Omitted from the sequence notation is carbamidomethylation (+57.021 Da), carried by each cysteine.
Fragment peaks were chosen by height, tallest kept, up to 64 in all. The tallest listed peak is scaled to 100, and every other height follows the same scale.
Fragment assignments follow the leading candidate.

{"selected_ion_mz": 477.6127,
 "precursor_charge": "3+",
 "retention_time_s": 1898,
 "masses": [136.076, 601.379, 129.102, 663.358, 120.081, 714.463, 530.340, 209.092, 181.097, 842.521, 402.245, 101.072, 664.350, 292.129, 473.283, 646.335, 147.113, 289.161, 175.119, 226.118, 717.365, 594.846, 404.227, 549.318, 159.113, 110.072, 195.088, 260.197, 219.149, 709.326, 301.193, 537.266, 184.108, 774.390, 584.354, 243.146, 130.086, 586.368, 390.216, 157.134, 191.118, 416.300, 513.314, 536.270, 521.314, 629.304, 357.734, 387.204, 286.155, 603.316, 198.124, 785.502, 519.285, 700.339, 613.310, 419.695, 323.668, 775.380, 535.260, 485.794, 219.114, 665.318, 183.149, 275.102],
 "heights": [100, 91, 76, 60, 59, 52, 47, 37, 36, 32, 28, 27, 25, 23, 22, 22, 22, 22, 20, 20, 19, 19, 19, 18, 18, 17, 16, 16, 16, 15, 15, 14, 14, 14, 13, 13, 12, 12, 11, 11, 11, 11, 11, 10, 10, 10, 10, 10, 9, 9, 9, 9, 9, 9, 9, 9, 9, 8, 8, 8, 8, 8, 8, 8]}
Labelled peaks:
mz,ion
147.113,y_1 +K
416.300,y_3 +LR
530.340,y_4 +N
601.379,y_5 +A
301.193,y_5^2
714.463,y_6 +L
357.734,y_6^2
785.502,y_7 +A
842.521,y_8 +G
485.794,y_9^2 +Q
521.314,y_10^2 +A
594.846,y_11^2 +F
243.146,b_2 +NK
390.216,b_3 +F
646.335,b_6 +AQG
323.668,b_6^2
717.365,b_7 +A
129.102,y_1-H2O
130.086,y_1-NH3
513.314,y_4-NH3
584.354,y_5-NH3
226.118,b_2-NH3
286.155,b_5-H2O^2
629.304,b_6-NH3
700.339,b_7-NH3
191.118,int FA-CO
219.114,int FA
101.072,imm. Q
120.081,imm. F
Shortlist:
- NKFAQGALANLRK (very strong)
Modified residues: none; Formula: C63H107N21O17; Matched intensity: 49%; Taxon: Myxococcus xanthus; Measured neutral mass: 1429.816 Da; Residues the ladder does not order: N1-K2, L11-R12

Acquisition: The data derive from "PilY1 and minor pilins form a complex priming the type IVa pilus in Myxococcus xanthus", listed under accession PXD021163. Taxon: Myxococcus xanthus DK 1622. Recorded for this sample: strain: DK1622 derivative. Protein cleavage by trypsin. Which instrument? Q Exactive.